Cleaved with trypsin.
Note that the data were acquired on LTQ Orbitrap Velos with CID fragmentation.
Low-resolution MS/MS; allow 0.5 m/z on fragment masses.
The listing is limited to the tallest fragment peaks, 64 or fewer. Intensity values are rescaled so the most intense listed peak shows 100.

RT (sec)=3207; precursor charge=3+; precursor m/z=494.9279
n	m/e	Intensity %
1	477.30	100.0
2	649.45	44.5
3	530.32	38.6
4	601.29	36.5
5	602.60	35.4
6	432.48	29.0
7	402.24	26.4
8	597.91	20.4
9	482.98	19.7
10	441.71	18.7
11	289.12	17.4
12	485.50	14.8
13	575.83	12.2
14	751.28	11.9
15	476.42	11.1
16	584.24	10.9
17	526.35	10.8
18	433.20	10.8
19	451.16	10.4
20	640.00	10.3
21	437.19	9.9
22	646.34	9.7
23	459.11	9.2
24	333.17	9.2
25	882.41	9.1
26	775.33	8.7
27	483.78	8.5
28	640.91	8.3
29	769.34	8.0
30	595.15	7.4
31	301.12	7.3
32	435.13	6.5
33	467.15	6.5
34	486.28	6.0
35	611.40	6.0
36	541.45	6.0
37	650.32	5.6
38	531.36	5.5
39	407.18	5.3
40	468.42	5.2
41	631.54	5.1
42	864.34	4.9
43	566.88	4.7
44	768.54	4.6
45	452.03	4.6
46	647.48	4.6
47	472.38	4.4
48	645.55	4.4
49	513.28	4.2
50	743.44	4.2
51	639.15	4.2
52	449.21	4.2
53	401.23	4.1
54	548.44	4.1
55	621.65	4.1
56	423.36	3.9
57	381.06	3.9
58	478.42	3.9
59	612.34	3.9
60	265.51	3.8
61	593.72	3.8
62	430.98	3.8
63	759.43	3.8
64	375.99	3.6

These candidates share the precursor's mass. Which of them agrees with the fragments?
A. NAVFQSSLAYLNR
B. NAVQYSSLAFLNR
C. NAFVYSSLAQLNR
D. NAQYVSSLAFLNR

The answer is C.

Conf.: 99%
Identified fragments: 289.12 (y2) | 333.17 (b3) | 401.23 (y7²⁺) | 402.24 (y3) | 441.71 (b8²⁺) | 477.30 (b9²⁺) | 513.28 (y4-NH3) | 526.35 (y9²⁺) | 530.32 (y4) | 531.36 (y4 M+1) | 575.83 (y10²⁺) | 597.91 (b11²⁺) | 601.29 (y5) | 649.45 (y11²⁺) | 769.34 (b7) | 882.41 (b8)